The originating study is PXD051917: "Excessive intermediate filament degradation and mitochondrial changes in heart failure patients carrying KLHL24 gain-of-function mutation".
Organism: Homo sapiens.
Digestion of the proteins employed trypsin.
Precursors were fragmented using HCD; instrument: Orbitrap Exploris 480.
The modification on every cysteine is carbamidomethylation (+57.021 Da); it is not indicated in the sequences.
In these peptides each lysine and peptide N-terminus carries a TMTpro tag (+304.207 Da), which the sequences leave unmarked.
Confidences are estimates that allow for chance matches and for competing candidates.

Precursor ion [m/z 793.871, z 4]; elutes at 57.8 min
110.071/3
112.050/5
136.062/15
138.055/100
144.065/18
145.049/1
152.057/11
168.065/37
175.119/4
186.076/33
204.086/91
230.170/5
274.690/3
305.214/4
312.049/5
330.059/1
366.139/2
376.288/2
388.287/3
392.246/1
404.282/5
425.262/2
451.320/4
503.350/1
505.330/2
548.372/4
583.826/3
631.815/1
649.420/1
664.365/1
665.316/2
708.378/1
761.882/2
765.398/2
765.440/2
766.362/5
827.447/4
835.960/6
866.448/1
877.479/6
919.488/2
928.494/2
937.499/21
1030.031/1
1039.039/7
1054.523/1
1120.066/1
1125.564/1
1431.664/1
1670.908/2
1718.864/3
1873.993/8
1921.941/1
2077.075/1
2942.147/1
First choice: VVN(HexNAc5Hex3)STTGPGEHLR
How sure: 0.90
Not ruled out: none close
Modifications: an N-glycan of composition HexNAc5Hex3 on N3
Intensity explained: 78%
Source protein: Thrombospondin-1 (THBS1, P07996)
Position in protein: 1065-1077
Precursor neutral mass: 3171.455 Da
Peaks accounted for:
y1	175.119
y3	425.262
y6	708.378
y7	765.398
y8	866.448
y10	1054.523
b1	404.282
b2	503.350
a1	376.288
oxonium HexNAc fragment	138.055
oxonium HexNAc fragment	144.065
oxonium HexNAc-2H2O	168.065
oxonium HexNAc-H2O	186.076
oxonium HexNAc	204.086
oxonium HexHexNAc	366.139
Y0 2+	835.960
Y1 2+	937.499
Y2 2+	1039.039
Y3 2+	1120.066
Y0	1670.908
Y1	1873.993
Y2	2077.075
H immonium	110.071
cleaved tag	305.214